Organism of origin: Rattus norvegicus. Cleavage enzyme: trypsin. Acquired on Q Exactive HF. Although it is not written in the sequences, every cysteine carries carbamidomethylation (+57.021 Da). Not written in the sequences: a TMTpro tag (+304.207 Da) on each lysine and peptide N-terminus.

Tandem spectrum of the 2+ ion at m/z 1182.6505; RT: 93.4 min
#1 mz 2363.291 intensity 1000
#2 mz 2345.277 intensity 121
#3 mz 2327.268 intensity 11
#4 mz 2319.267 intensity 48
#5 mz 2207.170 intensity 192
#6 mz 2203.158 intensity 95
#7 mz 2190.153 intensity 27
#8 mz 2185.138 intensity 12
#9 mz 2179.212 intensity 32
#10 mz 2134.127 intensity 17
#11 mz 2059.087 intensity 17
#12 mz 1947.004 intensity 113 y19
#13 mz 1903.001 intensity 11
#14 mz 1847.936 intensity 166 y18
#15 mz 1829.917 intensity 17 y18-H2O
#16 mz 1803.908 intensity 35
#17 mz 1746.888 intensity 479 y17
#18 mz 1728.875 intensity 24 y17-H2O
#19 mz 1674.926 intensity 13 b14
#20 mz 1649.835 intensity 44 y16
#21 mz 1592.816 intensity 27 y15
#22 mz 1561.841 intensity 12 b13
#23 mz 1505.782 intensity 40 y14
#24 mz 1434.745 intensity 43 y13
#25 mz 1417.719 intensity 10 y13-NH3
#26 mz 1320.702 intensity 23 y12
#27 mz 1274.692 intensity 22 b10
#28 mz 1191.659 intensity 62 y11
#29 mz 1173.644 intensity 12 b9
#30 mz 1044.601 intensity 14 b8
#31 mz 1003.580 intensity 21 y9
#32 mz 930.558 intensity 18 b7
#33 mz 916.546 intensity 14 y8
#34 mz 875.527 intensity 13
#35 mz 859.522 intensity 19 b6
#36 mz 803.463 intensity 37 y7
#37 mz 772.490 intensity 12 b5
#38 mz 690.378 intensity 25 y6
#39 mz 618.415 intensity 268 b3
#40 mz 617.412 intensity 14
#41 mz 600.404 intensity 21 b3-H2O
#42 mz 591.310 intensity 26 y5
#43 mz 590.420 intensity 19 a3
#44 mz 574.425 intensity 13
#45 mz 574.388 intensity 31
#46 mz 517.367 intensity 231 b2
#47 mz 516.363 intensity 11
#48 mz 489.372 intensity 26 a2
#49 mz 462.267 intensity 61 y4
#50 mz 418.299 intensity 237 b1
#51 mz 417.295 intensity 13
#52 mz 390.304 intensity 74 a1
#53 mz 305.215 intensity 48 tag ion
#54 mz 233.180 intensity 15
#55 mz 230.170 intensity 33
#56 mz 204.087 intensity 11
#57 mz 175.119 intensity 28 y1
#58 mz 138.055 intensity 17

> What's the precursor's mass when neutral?
From (m/z − 1.00728) × 2 we get 2363.286 Da.

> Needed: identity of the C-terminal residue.
Arginine, R.

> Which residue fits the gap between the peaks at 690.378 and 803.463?
For a gap of 113.085, the match is leucine or isoleucine (L/I), with residue mass 113.084.

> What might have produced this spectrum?
  LVTPGSANETSSILVESVTR: 0.99